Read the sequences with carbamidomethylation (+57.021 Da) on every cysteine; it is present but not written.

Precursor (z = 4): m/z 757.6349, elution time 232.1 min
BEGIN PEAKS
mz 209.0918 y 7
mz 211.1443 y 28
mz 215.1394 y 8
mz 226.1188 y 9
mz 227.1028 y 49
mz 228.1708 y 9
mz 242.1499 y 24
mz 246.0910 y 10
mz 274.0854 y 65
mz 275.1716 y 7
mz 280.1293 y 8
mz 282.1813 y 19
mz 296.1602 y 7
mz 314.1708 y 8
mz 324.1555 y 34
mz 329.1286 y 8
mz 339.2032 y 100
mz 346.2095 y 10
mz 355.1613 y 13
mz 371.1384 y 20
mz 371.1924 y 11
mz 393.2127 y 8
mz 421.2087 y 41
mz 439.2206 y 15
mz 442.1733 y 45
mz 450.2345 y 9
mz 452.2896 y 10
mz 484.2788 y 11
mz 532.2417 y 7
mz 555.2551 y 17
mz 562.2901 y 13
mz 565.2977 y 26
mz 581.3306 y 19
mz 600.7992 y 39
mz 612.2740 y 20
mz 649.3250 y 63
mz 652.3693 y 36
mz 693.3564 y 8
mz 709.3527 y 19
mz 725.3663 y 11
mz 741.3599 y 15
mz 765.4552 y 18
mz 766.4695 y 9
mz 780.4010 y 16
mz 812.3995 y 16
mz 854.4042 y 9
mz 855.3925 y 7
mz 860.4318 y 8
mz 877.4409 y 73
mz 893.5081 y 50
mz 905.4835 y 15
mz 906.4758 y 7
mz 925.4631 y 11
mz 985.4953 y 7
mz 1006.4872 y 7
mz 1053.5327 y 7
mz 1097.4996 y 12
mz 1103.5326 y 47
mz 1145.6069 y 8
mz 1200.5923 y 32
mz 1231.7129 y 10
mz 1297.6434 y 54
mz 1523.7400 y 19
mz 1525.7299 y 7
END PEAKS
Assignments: 275.1716 -> y2, 346.2095 -> y3, 562.2901 -> y5, 709.3527 -> y6, 877.4409 -> y8, 439.2206 -> y8²⁺, 1006.4872 -> y9, 1103.5326 -> y10, 1200.5923 -> y11, 600.7992 -> y11²⁺, 1297.6434 -> y12, 649.3250 -> y12²⁺, 1523.7400 -> y14, 274.0854 -> b2, 371.1384 -> b3, 442.1733 -> b4, 555.2551 -> b5, 612.2740 -> b6, 725.3663 -> b7, 854.4042 -> b8, 246.0910 -> a2, 209.0918 -> int. PE-H2O, 211.1443 -> int. PL, 226.1188 -> int. QP, 227.1028 -> int. PE, 242.1499 -> int. LQ, 282.1813 -> int. PAL, 296.1602 -> int. LEA-H2O, 314.1708 -> int. LEA, 324.1555 -> int. PEP, 329.1286 -> int. CPA, 339.2032 -> int. LQP, 355.1613 -> int. QPE, 371.1924 -> int. GLEA, 421.2087 -> int. PEPP, 452.2896 -> int. LQPL, 532.2417 -> int. PAFSE, 565.2977 -> int. PLQPE, 581.3306 -> int. PALGLE
Potential peptides: {"(ac)-ACPALGLEALQPLQPEPPPEPAFSEAQK": "99%"}
Modified residues: acetylation on the N-terminus | Monoisotopic mass: 3026.5059 Da | Intensity explained: 76% | Cleavages seen: 17 of 27 | Precursor neutral mass: 3026.510 Da | Order not fixed by the main ion series: A1-C2, A9-Q14, P15-E16, P21-A22, S24-E25, Q27-K28

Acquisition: The analysed material came from Homo sapiens. Sample details: material: cell line; strain: OVCAR5. Digestion protease: trypsin. The experiment used HCD for fragmentation.